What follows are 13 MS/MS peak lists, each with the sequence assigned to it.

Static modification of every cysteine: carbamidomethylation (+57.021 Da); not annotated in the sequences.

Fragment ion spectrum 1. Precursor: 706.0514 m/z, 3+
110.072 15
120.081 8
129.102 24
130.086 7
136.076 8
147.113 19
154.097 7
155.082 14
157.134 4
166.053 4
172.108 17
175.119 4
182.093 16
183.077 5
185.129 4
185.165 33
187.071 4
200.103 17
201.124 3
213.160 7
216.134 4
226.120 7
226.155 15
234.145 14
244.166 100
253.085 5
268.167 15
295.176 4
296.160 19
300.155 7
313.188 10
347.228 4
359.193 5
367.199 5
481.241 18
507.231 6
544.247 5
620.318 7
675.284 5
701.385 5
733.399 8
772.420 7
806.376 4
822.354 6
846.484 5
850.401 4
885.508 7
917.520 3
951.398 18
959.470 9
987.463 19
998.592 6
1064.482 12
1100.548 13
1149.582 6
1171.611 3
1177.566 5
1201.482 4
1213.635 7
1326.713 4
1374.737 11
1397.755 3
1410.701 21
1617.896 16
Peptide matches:
1. QAIADPQSGHLILASGVVDPK: 0.99
Molecular formula: C93H154N26O30
Mass error: -0.0 ppm
Explained intensity: 63%
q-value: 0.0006
Peak assignments:
imm. H 110.072
y_1-H2O 129.102
y_1-NH3 130.086
y_1 147.113
int. AI-CO 157.134
a_2 172.108
b_2-H2O 182.093
b_2-NH3 183.077
int. AI 185.129
int. AD 187.071
b_2 200.103
int. PQ 226.120
y_2-H2O 226.155
y_2 244.166
b_3-H2O 295.176
b_3-NH3 296.160
int. IAD 300.155
b_3 313.188
y_3 359.193
b_4-NH3 367.199
b_5-H2O 481.241
int. PQSGH 507.231
int. PQSGHL 620.318
y_7 701.385
y_8 772.420
b_9-H2O 850.401
y_9 885.508
b_10-H2O 987.463
y_10 998.592
b_11-H2O 1100.548
b_12-H2O 1213.635
b_13-H2O 1326.713
b_14-H2O 1397.755
y_16 1617.896

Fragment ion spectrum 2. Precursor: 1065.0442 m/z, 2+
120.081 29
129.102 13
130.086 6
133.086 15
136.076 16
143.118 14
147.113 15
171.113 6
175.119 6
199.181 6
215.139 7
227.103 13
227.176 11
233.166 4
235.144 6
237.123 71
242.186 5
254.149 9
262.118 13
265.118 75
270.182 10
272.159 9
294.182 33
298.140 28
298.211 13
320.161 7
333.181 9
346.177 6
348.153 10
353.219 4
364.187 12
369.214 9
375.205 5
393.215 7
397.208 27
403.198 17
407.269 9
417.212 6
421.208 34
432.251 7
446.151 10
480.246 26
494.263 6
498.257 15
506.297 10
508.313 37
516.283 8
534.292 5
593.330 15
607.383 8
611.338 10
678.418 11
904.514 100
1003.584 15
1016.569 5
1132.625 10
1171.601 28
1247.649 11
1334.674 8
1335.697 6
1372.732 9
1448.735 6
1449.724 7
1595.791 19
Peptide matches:
1. TYVGIFNSDEVPEAVTIFK: 0.99
Molecular formula: C99H149N21O31
Mass error: +0.5 ppm
Explained intensity: 80%
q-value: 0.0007
Peak assignments:
imm. F 120.081
y_1-H2O 129.102
y_1-NH3 130.086
imm. Y 136.076
int. GI-CO 143.118
y_1 147.113
int. GI 171.113
int. TI 215.139
int. PE 227.103
a_2 237.123
int. AVT-H2O 254.149
int. FN 262.118
b_2 265.118
int. VGI 270.182
int. AVT 272.159
y_2 294.182
int. PEA 298.140
int. YVG 320.161
b_3-H2O 346.177
b_3 364.187
int. IFN 375.205
a_4 393.215
int. VPEA 397.208
b_4-H2O 403.198
y_3 407.269
b_4 421.208
int. NSDE 446.151
int. PEAVT 498.257
a_5 506.297
y_4 508.313
b_5-H2O 516.283
b_5 534.292
y_5 607.383
int. PEAVTI 611.338
y_6 678.418
y_8 904.514
y_9 1003.584
y_10 1132.625
y_11 1247.649
y_12 1334.674
y_12 M+1 1335.697
y_13 1448.735
y_13 M+1 1449.724
y_14 1595.791

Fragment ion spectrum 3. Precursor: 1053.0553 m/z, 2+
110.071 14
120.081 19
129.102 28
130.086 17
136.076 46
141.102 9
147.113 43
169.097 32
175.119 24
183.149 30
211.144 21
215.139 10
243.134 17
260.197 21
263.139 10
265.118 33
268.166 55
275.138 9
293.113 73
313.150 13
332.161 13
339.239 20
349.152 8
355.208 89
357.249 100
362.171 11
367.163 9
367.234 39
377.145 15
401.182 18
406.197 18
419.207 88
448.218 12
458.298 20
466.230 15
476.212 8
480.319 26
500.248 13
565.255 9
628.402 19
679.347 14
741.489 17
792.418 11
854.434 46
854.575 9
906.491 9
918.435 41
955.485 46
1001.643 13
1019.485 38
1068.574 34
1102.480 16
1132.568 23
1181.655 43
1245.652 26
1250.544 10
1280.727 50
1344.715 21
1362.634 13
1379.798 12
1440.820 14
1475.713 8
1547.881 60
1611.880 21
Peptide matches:
1. VGSSYPAVVLITPSVTDPM[Oxidation]R: 0.90
Molecular formula: C93H153N23O30S
Mass error: +4.1 ppm
Explained intensity: 53%
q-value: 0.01
Peak assignments:
a_2 129.102
imm. Y 136.076
y_1 175.119
int. PAV 268.166
b_4-H2O 313.150
int. YPA 332.161
y_3-CH4SO 355.208
int. PAVV 367.234
y_3 419.207
b_5-H2O 476.212
int. PAVVL 480.319
y_8-CH4SO 854.434
y_8 918.435
y_9-CH4SO 955.485
y_9 1019.485
y_10-CH4SO 1068.574
y_10 1132.568
y_11-CH4SO 1181.655
y_11 1245.652
y_12-CH4SO 1280.727
y_12 1344.715
y_13-CH4SO 1379.798
y_15-CH4SO 1547.881
y_15 1611.880

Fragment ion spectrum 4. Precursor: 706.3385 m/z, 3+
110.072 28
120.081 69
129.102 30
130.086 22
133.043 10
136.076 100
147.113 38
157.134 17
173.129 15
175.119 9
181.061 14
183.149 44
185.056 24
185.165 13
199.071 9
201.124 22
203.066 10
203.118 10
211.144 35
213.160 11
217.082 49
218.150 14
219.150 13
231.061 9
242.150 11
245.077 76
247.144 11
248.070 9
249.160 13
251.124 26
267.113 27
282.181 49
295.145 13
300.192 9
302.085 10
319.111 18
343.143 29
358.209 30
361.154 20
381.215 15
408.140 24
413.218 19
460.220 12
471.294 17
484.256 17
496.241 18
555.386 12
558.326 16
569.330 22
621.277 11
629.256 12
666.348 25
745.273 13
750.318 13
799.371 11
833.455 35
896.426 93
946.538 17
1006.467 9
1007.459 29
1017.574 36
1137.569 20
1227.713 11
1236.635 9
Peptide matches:
1. DEYLCSIVIQPWEAHEK: 0.99
Molecular formula: C95H141N23O30S
Mass error: +0.1 ppm
Explained intensity: 49%
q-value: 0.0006
Peak assignments:
imm. H 110.072
y_1-H2O 129.102
y_1-NH3 130.086
imm. C(cam) 133.043
imm. Y 136.076
y_1 147.113
a_2 217.082
b_2 245.077
int. SIV-H2O 282.181
int. SIV 300.192
int. LCS-H2O 343.143
int. LCS 361.154
b_3 408.140
y_3 413.218
int. CSIV 460.220
y_4 484.256
int. PWEAH 621.277
int. PWEAHE 750.318
y_6 799.371
y_7 896.426
y_8-H2O 1006.467
y_8-NH3 1007.459
y_9 1137.569
y_10 1236.635

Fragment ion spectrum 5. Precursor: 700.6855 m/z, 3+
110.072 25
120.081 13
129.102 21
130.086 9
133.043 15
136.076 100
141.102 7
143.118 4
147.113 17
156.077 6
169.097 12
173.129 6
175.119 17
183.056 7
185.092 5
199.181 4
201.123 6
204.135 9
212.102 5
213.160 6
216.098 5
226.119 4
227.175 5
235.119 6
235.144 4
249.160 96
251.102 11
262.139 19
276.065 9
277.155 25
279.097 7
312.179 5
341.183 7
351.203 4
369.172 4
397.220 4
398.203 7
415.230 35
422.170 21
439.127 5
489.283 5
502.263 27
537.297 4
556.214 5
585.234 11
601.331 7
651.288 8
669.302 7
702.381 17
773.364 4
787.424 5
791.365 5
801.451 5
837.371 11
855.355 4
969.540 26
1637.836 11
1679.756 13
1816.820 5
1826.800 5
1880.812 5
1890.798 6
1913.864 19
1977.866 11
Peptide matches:
1. YIADPSM[Oxidation]HSLPAVTVSPNGK: 0.95
Molecular formula: C92H146N24O30S
Mass error: -0.5 ppm
Explained intensity: 61%
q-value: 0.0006
Taxon: Spodoptera frugiperda
Peak assignments:
imm. H 110.072
y_1-H2O 129.102
y_1-NH3 130.086
imm. Y 136.076
int. PA-CO 141.102
y_1 147.113
int. PA 169.097
int. SL-CO 173.129
int. PS 185.092
int. SL 201.123
y_2 204.135
int. PN 212.102
a_2 249.160
b_2 277.155
y_4-H2O 397.220
y_4-NH3 398.203
y_4 415.230
y_5 502.263
int. PSM[Oxidation]HS 556.214
y_6 601.331
int. PSM[Oxidation]HSL 669.302
y_7 702.381
y_8 801.451
y_10 969.540
y_16 1637.836

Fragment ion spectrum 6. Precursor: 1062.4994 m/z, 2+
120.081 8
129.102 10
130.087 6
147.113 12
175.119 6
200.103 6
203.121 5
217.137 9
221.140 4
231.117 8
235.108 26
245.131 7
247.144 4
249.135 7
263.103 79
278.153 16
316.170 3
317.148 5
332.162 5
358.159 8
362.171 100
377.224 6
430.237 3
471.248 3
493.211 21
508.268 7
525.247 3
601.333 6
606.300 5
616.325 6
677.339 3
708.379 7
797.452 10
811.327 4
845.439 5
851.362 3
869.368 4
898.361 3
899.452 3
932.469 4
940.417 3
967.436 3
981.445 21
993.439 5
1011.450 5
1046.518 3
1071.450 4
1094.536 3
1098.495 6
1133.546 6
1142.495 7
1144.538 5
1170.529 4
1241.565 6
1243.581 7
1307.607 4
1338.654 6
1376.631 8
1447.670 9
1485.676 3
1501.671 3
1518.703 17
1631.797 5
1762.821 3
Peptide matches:
1. DFVMIAADQSNSHSIMVMK: 0.99
Molecular formula: C90H146N24O29S3
Mass error: -0.3 ppm
Explained intensity: 71%
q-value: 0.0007
Peak assignments:
imm. F 120.081
y_1-H2O 129.102
y_1-NH3 130.087
y_1 147.113
int. VM-CO 203.121
int. MI-CO 217.137
int. VM 231.117
a_2 235.108
int. MI 245.131
int. FV 247.144
b_2 263.103
y_2 278.153
int. MIA 316.170
int. SIM 332.162
b_3 362.171
y_3 377.224
b_4 493.211
y_4 508.268
b_5 606.300
b_6 677.339
y_6 708.379
y_7 845.439
y_8 932.469
y_9 1046.518
y_10 1133.546
y_11-H2O 1243.581
y_12 1376.631
y_13 1447.670
y_14-NH3 1501.671
y_14 1518.703
y_15 1631.797
y_16 1762.821

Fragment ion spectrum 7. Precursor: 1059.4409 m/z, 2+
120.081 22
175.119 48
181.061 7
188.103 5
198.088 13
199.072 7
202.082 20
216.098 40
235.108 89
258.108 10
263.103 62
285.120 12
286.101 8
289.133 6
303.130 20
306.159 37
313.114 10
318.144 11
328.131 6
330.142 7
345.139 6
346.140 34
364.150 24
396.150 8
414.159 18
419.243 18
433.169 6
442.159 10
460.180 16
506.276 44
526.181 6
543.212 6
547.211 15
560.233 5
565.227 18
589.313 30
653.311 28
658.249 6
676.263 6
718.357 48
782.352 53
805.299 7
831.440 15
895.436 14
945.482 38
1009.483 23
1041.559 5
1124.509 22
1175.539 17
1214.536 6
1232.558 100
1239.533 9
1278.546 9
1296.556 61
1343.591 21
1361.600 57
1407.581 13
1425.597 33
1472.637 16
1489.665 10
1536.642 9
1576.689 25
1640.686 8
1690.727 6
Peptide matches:
1. DFTNSQEGDDNIEM[Oxidation]SLMR: 0.99
Molecular formula: C84H132N24O36S2
Mass error: -0.2 ppm
Explained intensity: 88%
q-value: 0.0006
Peak assignments:
imm. F 120.081
y_1 175.119
int. TN-CO 188.103
int. TN-H2O 198.088
int. NS 202.082
int. TN 216.098
a_2 235.108
int. QE 258.108
b_2 263.103
int. TNS-H2O 285.120
y_2-NH3 289.133
int. TNS 303.130
y_2 306.159
int. NSQ 330.142
int. SQE 345.139
b_3-H2O 346.140
b_3 364.150
y_3 419.243
b_4-H2O 460.180
y_4 506.276
b_5-H2O 547.211
b_5 565.227
y_5-CH4SO 589.313
y_5 653.311
b_6-NH3 676.263
y_6-CH4SO 718.357
y_6 782.352
b_7-NH3 805.299
y_7-CH4SO 831.440
y_7 895.436
y_8-CH4SO 945.482
y_8 1009.483
y_9 1124.509
y_10-CH4SO 1175.539
y_11-CH4SO 1232.558
y_10 1239.533
y_11-H2O 1278.546
y_11 1296.556
y_12-CH4SO 1361.600
y_12-H2O 1407.581
y_12 1425.597
y_13-CH4SO 1489.665
y_13-NH3 1536.642
y_14-CH4SO 1576.689
y_14 1640.686
y_15-CH4SO 1690.727

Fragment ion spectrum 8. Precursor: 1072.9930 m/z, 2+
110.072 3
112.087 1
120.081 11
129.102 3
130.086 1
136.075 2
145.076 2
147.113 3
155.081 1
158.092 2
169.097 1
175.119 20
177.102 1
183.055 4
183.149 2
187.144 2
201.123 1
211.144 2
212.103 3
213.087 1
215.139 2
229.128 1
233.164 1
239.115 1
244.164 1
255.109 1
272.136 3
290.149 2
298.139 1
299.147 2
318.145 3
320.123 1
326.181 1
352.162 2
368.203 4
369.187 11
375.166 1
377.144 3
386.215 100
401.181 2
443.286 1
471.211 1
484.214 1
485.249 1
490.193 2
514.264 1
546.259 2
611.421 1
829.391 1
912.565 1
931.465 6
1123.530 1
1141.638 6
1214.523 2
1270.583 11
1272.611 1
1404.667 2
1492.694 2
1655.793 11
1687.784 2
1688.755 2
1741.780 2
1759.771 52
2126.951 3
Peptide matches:
1. [Acetyl]-AGFGDFSGYNRPYGLDPNR: 0.90
Molecular formula: C96H133N27O30
Mass error: +0.1 ppm
Explained intensity: 75%
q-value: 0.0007
Taxon: Spodoptera frugiperda
Peak assignments:
imm. R-NH3 112.087
imm. F 120.081
imm. Y 136.075
y_1-NH3 158.092
y_1 175.119
int. PN 212.103
int. DP 213.087
y_2-NH3 272.136
a_3 290.149
b_3 318.145
int. FGD 320.123
y_3-H2O 368.203
y_3-NH3 369.187
b_4 375.166
int. GFGD 377.144
y_3 386.215
y_4-NH3 484.214
b_5 490.193
int. PYGLD 546.259
y_8 931.465
b_11 1214.523
y_12-NH3 1404.667
y_14 1655.793
b_16 1759.771

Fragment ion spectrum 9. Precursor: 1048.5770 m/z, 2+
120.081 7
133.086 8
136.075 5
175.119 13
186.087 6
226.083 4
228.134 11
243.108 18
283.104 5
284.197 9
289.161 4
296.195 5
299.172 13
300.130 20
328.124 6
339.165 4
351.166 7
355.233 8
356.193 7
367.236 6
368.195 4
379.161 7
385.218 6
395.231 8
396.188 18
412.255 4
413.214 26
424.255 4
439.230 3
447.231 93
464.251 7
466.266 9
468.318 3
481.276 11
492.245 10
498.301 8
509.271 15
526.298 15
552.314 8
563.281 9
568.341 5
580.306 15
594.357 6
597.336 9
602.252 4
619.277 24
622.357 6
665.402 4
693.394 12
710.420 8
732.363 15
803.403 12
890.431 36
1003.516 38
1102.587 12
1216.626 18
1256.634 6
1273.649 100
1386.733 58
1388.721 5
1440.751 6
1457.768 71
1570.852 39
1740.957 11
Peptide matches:
1. INQGLLALGNVISALGDGTNR: 0.99
Molecular formula: C89H154N28O30
Mass error: +0.4 ppm
Explained intensity: 80%
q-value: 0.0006
Peak assignments:
y_1 175.119
int. QG 186.087
b_2 228.134
int. NQ 243.108
int. GLL 284.197
y_2 289.161
int. QGL 299.172
int. NQG 300.130
b_3-NH3 339.165
int. GLLA 355.233
b_3 356.193
a_4 385.218
b_4-NH3 396.188
int. QGLL 412.255
b_4 413.214
y_4 447.231
a_5 498.301
b_5-NH3 509.271
b_5 526.298
y_6-NH3 602.252
y_6 619.277
b_6-NH3 622.357
b_7-NH3 693.394
b_7 710.420
y_7 732.363
y_8 803.403
y_9 890.431
y_10 1003.516
y_11 1102.587
y_12 1216.626
y_13 1273.649
y_14 1386.733
y_15-NH3 1440.751
y_15 1457.768
y_16 1570.852
y_18 1740.957

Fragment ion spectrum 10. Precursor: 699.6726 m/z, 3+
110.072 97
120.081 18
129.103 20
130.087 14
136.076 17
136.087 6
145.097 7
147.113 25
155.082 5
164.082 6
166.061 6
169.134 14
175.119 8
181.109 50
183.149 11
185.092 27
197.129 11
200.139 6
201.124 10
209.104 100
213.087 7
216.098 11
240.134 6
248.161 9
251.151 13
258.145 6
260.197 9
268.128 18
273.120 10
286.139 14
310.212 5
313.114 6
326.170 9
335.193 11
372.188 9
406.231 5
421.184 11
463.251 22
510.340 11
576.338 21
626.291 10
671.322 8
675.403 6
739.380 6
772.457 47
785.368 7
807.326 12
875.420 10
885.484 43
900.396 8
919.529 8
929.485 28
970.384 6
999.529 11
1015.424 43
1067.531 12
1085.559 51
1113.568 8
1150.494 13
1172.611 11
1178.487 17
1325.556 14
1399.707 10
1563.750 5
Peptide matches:
1. HAPDIHNDDYFPVLGASTK: 0.99
Molecular formula: C94H137N25O30
Mass error: -0.2 ppm
Explained intensity: 65%
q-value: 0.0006
Taxon: Spodoptera frugiperda
Peak assignments:
imm. H 110.072
imm. F 120.081
y_1-H2O 129.103
y_1-NH3 130.087
imm. Y 136.076
y_1 147.113
int. PV-CO 169.134
a_2 181.109
int. PD-CO 185.092
int. PV 197.129
b_2 209.104
int. PD 213.087
int. GAS 216.098
y_2 248.161
int. IH 251.151
int. PVL 310.212
int. PDI 326.170
y_3 335.193
y_4 406.231
b_4 421.184
y_5 463.251
y_6 576.338
b_6 671.322
y_7 675.403
y_8 772.457
b_7 785.368
b_8 900.396
y_9 919.529
b_9 1015.424
a_10 1150.494
b_10 1178.487
b_11 1325.556
y_14 1563.750

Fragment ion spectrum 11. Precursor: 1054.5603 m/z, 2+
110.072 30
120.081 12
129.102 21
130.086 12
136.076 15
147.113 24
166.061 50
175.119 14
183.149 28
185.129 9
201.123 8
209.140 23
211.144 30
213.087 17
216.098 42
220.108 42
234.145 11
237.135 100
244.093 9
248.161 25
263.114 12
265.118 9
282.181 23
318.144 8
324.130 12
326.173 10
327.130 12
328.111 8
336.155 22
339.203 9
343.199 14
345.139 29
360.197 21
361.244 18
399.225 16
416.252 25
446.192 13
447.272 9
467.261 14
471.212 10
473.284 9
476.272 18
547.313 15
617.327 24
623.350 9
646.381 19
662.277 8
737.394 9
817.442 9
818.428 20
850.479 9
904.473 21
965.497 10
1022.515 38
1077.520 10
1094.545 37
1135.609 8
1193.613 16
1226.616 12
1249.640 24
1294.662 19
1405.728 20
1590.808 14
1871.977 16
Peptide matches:
1. VHPLAGQGVNLGFGDVADLTK: 0.99
Molecular formula: C94H150N26O29
Mass error: -0.1 ppm
Explained intensity: 44%
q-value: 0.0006
Peak assignments:
imm. H 110.072
imm. F 120.081
y_1-H2O 129.102
y_1-NH3 130.086
y_1 147.113
a_2 209.140
b_2 237.135
y_2 248.161
int. PLA 282.181
int. PLAG 339.203
y_3 361.244
int. VADL 399.225
b_4 447.272
int. PLAGQ 467.261
y_4 476.272
y_5 547.313
y_6 646.381
y_8 818.428
y_9 965.497
y_10 1022.515
y_11 1135.609
y_12 1249.640
y_14 1405.728
y_16 1590.808
y_19 1871.977

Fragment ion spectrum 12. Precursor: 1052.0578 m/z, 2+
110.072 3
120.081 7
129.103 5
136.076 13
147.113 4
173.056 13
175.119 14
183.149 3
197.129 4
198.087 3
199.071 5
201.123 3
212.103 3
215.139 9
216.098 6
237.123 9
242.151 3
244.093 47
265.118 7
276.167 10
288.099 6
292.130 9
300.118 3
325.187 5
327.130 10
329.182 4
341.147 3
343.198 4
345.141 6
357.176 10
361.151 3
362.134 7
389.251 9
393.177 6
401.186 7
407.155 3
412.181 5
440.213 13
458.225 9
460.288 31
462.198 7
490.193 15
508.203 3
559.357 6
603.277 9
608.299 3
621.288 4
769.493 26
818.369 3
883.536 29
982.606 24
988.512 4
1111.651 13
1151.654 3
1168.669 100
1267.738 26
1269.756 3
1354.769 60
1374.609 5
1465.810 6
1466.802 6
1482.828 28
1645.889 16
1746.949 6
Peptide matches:
1. DGAITYQSVGEVNPLVAITR: 0.99
Molecular formula: C92H151N25O31
Mass error: +0.1 ppm
Explained intensity: 82%
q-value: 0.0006
Peak assignments:
imm. Y 136.076
b_2 173.056
y_1 175.119
int. IT-H2O 197.129
int. NP 212.103
int. IT 215.139
a_3 216.098
int. TY-CO 237.123
int. GAI 242.151
b_3 244.093
int. TY 265.118
y_2 276.167
int. YQ 292.130
int. NPL 325.187
a_4 329.182
int. GAIT 343.198
b_4 357.176
y_3 389.251
int. TYQ 393.177
b_5-H2O 440.213
b_5 458.225
y_4 460.288
y_5 559.357
b_6-H2O 603.277
b_6 621.288
y_7 769.493
b_8-H2O 818.369
y_8 883.536
y_9 982.606
y_10 1111.651
y_11 1168.669
y_12 1267.738
y_13 1354.769
y_14-NH3 1465.810
y_14-NH3 M+1 1466.802
y_14 1482.828
y_15 1645.889
y_16 1746.949

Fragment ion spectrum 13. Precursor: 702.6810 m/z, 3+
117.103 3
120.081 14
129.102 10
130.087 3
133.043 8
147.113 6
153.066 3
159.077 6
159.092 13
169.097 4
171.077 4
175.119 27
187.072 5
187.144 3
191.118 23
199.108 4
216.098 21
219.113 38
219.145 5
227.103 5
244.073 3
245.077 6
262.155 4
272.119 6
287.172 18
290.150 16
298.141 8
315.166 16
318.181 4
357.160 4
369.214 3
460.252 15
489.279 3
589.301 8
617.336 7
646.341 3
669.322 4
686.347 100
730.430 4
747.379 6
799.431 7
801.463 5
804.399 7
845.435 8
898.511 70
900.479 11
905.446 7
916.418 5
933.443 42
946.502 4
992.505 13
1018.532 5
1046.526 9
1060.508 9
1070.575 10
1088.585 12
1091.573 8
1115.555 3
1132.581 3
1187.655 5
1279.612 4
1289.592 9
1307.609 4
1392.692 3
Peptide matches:
1. FRDNLTGEICTIPEAVDR: 0.99
Molecular formula: C89H144N26O31S
Mass error: +0.0 ppm
Explained intensity: 48%
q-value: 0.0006
Peak assignments:
imm. F 120.081
imm. C(cam) 133.043
int. TG 159.077
y_1 175.119
int. GE 187.072
int. PE-CO 199.108
int. PE 227.103
y_2 290.150
int. PEA 298.141
y_4 460.252
y_6-NH3 669.322
y_6 686.347
b_6 747.379
y_7 799.431
b_7 804.399
y_8 900.479
a_8 905.446
b_8-NH3 916.418
b_8 933.443
a_9 1018.532
b_9 1046.526
y_9 1060.508
a_11 1279.612
b_11-H2O 1289.592
b_11 1307.609

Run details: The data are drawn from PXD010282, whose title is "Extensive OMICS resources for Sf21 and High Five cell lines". Species listed for the study: Spodoptera frugiperda and Trichoplusia ni. Protease for the digest: trypsin. Multiply charged fragments may be listed at their singly charged m/z, since the data were charge-deconvoluted.